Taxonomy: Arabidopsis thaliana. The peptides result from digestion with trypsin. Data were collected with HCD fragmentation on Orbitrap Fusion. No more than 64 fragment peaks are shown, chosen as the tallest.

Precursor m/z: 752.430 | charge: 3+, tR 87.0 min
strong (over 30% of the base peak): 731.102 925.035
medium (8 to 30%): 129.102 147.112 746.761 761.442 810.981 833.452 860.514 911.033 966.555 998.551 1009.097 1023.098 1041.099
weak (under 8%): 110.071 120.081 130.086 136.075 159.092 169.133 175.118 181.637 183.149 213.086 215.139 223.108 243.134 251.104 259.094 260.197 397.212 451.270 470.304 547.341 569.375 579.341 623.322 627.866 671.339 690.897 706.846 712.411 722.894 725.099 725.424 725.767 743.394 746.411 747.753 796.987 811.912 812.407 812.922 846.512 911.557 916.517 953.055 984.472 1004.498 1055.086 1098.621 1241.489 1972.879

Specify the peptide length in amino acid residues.
20 residues in total.

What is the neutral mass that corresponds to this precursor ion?
Computed: 2254.268 Da. Method: (m/z − 1.00728) × 3.

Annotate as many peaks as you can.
[(147.112, "y1 +K"), (260.197, "y2 +I"), (579.341, "y10++"), (722.894, "y13++ +TAD"), (470.304, "b4"), (569.375, "b5 +V"), (1098.621, "b10"), (627.866, "b11++ +R"), (761.442, "b14++ +PGL"), (810.981, "b15++ +V"), (860.514, "b16++ +V"), (925.035, "b17++ +E"), (998.551, "b18++ +M[+15.9949]"), (1055.086, "b19++ +I"), (129.102, "y1-H2O"), (130.086, "y1-NH3"), (547.341, "y10-CH4SO++"), (690.897, "y13-CH4SO++"), (1041.099, "y19-H2O++"), (966.555, "b9-NH3"), (916.517, "b17-NH3++"), (731.102, "prec-CH4SO+++"), (746.761, "prec-NH3+++")]

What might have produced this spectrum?
RSLLVIETADRPGLVVEM[+15.9949]IK (99%)

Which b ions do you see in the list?
b4, b5, b10, b11, b14, b15, b16, b17, b18 and b19.

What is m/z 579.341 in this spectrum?
It is y10++ at m/z 579.341: the last 10 residues (RPGLVVEMIK), charge 2+.

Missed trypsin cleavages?
Yes; the enzyme missed 1, after R1.